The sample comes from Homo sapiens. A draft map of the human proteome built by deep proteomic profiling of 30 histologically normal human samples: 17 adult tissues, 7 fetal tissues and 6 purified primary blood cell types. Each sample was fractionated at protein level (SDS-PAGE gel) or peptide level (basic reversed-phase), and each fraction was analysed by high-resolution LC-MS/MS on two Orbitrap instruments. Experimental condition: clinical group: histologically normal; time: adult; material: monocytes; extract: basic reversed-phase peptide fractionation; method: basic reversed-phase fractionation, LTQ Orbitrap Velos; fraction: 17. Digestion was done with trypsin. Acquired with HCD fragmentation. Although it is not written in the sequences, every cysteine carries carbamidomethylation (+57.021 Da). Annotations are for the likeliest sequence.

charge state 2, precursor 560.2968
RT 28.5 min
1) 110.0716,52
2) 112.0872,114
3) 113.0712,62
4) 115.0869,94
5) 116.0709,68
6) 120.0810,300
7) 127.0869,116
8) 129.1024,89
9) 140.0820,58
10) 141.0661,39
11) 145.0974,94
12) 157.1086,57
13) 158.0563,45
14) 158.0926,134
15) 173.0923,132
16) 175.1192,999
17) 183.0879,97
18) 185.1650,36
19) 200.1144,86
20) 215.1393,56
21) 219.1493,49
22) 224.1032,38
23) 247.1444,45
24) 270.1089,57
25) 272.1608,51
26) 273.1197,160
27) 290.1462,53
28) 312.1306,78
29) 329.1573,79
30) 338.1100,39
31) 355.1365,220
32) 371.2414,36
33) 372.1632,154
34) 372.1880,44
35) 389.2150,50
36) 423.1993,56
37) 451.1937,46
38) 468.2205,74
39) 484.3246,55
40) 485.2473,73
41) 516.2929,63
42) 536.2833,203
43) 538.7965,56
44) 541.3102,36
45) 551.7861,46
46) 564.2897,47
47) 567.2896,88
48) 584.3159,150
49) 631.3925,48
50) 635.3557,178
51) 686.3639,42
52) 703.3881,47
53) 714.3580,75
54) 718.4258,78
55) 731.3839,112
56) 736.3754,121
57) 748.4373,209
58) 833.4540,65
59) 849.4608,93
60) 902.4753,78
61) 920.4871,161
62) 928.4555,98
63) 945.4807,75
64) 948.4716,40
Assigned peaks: y1 (175.1192), y2 (290.1462), y3 (389.2150), y4 (536.2833), y5 (635.3557), y6 (748.4373), y8 (920.4871), b1 (200.1144), b3 (372.1632), b4 (485.2473), b5 (584.3159), b6 (731.3839), b8 (945.4807), y1-H2O (157.1086), y1-NH3 (158.0926), y2-NH3 (273.1197), y3-NH3 (372.1880), y8-H2O (902.4753), b3-NH3 (355.1365), b4-NH3 (468.2205), b5-NH3 (567.2896), b6-NH3 (714.3580), b8-NH3 (928.4555), a6 (703.3881), prec-NH3++ (551.7861), int(VF-CO) (219.1493), int(VF) (247.1444), imm. R-NH3 (112.0872), imm. F (120.0810)
Call: (carb)-RGDIVFVDR (firm)
Formula: C48H78N16O15; Theoretical neutral mass: 1118.5833 Da; Bond coverage: 7 of 8; From protein: Serine palmitoyltransferase 1 (SPTLC1, O15269); Species: Homo sapiens; Neutral mass: 1118.579 Da